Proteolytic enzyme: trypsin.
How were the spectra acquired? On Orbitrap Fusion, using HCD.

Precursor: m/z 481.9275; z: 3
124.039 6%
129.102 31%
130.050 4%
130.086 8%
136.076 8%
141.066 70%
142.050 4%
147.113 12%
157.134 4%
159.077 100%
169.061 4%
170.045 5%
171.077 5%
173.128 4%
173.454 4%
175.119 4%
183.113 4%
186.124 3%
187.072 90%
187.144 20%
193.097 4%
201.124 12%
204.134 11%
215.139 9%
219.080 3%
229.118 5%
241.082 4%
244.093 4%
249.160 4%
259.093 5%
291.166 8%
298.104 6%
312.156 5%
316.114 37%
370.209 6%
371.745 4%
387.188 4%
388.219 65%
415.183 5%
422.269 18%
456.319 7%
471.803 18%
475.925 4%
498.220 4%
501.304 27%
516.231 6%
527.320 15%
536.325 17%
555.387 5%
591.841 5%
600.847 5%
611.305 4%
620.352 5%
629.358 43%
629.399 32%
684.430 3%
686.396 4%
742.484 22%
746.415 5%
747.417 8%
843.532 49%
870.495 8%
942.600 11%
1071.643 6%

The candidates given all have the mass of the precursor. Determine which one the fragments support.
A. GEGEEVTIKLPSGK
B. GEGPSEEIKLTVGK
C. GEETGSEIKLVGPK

GEGEEVTIKLPSGK, choice A.

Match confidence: 99%
Fragment matches:
* 129.102 = y1-H2O
* 130.086 = y1-NH3
* 147.113 = y1
* 159.077 = a2
* 169.061 = b2-H2O
* 173.128 = int(VT-CO)
* 183.113 = int(VT-H2O)
* 186.124 = y2-H2O
* 187.072 = b2
* 187.144 = int(TI-CO)
* 201.124 = int(VT)
* 204.134 = y2
* 215.139 = int(TI)
* 229.118 = int(EV)
* 241.082 = int(EE-H2O)
* 244.093 = b3
* 259.093 = int(EE)
* 291.166 = y3
* 298.104 = int(EGE-H2O)
* 316.114 = int(EGE)
* 370.209 = y4-H2O
* 371.745 = y7²⁺
* 388.219 = y4
* 415.183 = int(GEEV)
* 422.269 = y8²⁺
* 456.319 = int(TIKL)
* 471.803 = y9²⁺
* 475.925 = prec-H2O³⁺
* 501.304 = y5
* 527.320 = y10-H2O²⁺
* 536.325 = y10²⁺
* 591.841 = y11-H2O²⁺
* 600.847 = y11²⁺
* 620.352 = y12-H2O²⁺
* 629.358 = y12²⁺
* 629.399 = y6
* 742.484 = y7
* 843.532 = y8
* 942.600 = y9
* 1071.643 = y10